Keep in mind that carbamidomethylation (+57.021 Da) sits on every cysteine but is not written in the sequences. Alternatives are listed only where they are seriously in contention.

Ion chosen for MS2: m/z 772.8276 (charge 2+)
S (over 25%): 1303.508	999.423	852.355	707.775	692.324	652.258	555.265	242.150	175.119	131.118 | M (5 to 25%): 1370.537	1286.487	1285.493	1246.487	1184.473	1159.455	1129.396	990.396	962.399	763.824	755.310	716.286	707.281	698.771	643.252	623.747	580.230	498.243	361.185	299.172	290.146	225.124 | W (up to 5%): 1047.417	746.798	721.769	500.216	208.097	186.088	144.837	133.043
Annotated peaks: 175.119 = y1; 290.146 = y2; 361.185 = y3; 498.243 = y4; 555.265 = y5; 692.324 = y6; 852.355 = y7; 999.423 = y8; 500.216 = y8 2+; 1159.455 = y9; 580.230 = y9 2+; 1246.487 = y10; 623.747 = y10 2+; 1303.508 = y11; 652.258 = y11 2+; 716.286 = y12 2+; 242.150 = b2; 299.172 = b3; 990.396 = b8; 1047.417 = b9; 1184.473 = b10; 1370.537 = b12; 1285.493 = y11-H2O; 1286.487 = y11-NH3; 643.252 = y11-H2O 2+; 707.281 = y12-H2O 2+; 707.775 = y12-NH3 2+; 225.124 = b2-NH3; 962.399 = a8; 763.824 = prec-H2O 2+; 186.088 = int(QG); 133.043 = Imm-C(cam)
Plausible peptides: {"LQGSCFCHGHADR": "99%"}
Calculated mass: 1543.6409 Da | Precursor mass error: -0.1 ppm | Backbone bonds with an ion: 12 of 12 | Species: Homo sapiens

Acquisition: Origin (species): Homo sapiens. Conditions of this sample: material: integrin adhesion complexes from keratinocytes; time: 72 h culture; extract: DTBP-crosslinked integrin adhesion complex isolation, in-gel trypsin digestion. The digest was prepared with trypsin. Spectra from Q Exactive HF.